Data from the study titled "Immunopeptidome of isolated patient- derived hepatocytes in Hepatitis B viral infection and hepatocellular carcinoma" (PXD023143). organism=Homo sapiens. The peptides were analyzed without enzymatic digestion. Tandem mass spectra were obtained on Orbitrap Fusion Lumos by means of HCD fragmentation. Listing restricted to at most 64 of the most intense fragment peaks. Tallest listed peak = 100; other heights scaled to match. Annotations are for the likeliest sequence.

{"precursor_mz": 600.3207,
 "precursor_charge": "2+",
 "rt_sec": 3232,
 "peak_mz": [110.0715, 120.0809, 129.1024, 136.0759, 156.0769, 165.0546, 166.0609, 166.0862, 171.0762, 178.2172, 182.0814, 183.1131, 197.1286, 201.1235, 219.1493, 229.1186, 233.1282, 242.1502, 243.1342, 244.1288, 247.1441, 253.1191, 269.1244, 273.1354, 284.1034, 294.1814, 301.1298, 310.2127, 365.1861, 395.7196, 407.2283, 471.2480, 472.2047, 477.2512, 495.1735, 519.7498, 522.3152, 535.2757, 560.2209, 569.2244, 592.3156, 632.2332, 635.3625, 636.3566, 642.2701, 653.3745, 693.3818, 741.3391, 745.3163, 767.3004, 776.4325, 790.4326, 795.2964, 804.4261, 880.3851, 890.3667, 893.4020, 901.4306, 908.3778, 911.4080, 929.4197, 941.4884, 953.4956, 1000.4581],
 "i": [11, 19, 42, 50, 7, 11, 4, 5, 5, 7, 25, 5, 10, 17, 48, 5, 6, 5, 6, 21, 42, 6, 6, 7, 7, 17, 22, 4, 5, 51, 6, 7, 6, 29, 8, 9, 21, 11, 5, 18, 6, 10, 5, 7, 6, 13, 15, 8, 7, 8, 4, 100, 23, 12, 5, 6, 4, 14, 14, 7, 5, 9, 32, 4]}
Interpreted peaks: y(1) +H at 156.08; y(4) +PLR at 522.32; y(5) +N at 636.36; y(6) +G at 693.38; y(7) +P at 790.43; y(7)²⁺ at 395.72; y(8) +Y at 953.50; y(8)²⁺ at 477.25; b(2) +FV at 247.14; a(2) at 219.15; internal PGN at 269.12; internal PGNPLR at 635.36; H immonium at 110.07; F immonium at 120.08; Y immonium at 136.08
Top candidate: FVYPGNPLRH - confident
Mods: none
Precursor error: +1.8 ppm
Matched intensity: 48%
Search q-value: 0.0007
Source protein: Constitutive coactivator of peroxisome proliferator-activated receptor gamma (FAM120B, Q96EK7)
Measured neutral mass: 1198.627 Da
Order taken from the database: F1-V2, P7-R9
Likely also present: YHSDEYIKF/2 at m/z 601.28, with y(1) at 166.09; y(2) at 294.18; b(2) at 301.13; b(5) at 632.23; b(6) at 795.30; y(7) at 901.43; b(7) at 908.38